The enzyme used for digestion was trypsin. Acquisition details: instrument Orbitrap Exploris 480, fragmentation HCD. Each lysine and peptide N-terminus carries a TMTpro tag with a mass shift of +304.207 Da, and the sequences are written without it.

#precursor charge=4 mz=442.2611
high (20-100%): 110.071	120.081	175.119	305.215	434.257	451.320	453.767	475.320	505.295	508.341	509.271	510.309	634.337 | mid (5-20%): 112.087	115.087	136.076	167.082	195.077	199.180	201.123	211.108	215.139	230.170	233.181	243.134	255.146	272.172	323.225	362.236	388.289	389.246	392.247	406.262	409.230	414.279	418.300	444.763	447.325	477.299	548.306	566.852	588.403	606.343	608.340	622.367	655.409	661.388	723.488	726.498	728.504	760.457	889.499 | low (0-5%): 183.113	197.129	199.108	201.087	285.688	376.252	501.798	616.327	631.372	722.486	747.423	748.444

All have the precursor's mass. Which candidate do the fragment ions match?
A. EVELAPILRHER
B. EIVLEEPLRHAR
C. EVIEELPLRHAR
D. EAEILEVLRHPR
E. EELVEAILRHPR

Final answer: D, EAEILEVLRHPR.

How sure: high, 99%
Peak labels:
110.07  imm H
112.09  imm R-NH3
175.12  y1
201.09  AE internal
215.14  EI-CO internal
243.13  EI internal
255.15  y2-NH3
272.17  y2
305.22  intact tag
389.25  y6 2+
406.26  a1
409.23  y3
434.26  b1
444.76  y7-H2O 2+
453.77  y7 2+
477.30  a2
501.80  y8-NH3 2+
505.30  b2
510.31  y8 2+
548.31  y4-NH3
566.85  y9 2+
606.34  a3
616.33  b3-H2O
622.37  y10-H2O 2+
631.37  y10 2+
634.34  b3
661.39  y5-NH3
747.42  b4
760.46  y6-NH3
889.50  y7-NH3